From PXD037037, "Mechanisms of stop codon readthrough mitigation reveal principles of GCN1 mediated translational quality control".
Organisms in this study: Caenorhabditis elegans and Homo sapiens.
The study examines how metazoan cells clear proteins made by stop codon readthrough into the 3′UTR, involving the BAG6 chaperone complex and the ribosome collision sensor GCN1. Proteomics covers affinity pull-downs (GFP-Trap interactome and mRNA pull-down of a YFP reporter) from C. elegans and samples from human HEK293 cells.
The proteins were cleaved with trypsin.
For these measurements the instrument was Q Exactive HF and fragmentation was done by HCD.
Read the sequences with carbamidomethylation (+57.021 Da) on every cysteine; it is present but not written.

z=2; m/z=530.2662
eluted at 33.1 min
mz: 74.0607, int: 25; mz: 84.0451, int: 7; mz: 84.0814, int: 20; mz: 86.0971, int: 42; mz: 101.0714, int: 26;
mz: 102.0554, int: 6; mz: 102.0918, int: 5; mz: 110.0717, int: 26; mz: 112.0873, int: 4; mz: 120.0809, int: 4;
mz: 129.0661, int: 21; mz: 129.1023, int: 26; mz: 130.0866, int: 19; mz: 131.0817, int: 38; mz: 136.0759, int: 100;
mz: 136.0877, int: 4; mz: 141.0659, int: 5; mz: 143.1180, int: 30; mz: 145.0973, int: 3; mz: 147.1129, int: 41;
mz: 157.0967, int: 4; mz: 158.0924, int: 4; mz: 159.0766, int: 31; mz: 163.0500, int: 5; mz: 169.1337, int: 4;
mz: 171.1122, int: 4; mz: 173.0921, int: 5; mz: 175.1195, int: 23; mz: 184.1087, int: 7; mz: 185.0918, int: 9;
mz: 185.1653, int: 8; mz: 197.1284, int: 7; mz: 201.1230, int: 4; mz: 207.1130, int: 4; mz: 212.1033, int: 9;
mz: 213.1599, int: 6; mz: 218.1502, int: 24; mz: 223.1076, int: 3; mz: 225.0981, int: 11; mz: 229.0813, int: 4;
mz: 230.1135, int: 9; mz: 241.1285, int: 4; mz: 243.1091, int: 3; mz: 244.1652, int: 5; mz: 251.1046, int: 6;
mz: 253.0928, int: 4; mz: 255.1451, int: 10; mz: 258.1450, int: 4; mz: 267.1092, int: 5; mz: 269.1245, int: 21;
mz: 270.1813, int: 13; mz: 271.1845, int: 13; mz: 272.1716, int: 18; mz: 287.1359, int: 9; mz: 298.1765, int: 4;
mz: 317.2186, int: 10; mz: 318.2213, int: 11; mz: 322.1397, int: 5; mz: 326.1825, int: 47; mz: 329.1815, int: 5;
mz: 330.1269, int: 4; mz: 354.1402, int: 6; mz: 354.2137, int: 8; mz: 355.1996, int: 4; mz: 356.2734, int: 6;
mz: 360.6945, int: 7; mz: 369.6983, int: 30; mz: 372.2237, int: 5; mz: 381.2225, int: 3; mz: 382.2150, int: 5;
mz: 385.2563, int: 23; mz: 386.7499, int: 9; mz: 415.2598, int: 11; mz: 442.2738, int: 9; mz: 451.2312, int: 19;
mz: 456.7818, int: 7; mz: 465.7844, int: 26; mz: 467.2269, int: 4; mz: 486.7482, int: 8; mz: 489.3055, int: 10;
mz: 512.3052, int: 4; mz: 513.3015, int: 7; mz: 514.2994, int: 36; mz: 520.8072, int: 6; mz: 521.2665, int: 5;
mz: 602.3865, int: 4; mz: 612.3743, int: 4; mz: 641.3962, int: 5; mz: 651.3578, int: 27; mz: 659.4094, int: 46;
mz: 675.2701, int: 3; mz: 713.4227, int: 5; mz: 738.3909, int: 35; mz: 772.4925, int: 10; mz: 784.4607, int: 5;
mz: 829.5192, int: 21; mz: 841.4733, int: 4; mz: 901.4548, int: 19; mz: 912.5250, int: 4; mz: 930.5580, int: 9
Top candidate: SAYSHELPR
Confidence: secure
Other candidates: none
Chemical formula: C46H70N14O15 | Calculated monoisotopic mass: 1058.5145 Da | Precursor mass error: +3.1 ppm | Matched intensity: 47% | From protein: Large ribosomal subunit protein uL18 (rpl-5, P49405) | Protein's organism: Caenorhabditis elegans | Precursor neutral mass: 1058.518 Da | Cleavage: one end was not made by the enzyme | Stretches of unproven order: none
Assignments: immonium E-H2O 84.05; immonium L/I 86.10; immonium E 102.06; immonium H 110.07; immonium R-NH3 112.09; a2 131.08; immonium Y 136.08; b2-H2O 141.07; y1-NH3 158.09; b2 159.08; y1 175.12; YS-CO internal 223.11; SH internal 225.10; YS internal 251.10; y2-NH3 255.15; HE internal 267.11; y2 272.17; b3 322.14; y5++ 326.18; SHE internal 354.14; y6-H2O++ 360.69; y6++ 369.70; y3 385.26; y7++ 451.23; SHEL internal 467.23; y8++ 486.75; y4 514.30; y5 651.36; b6 675.27; y6 738.39; y7 901.45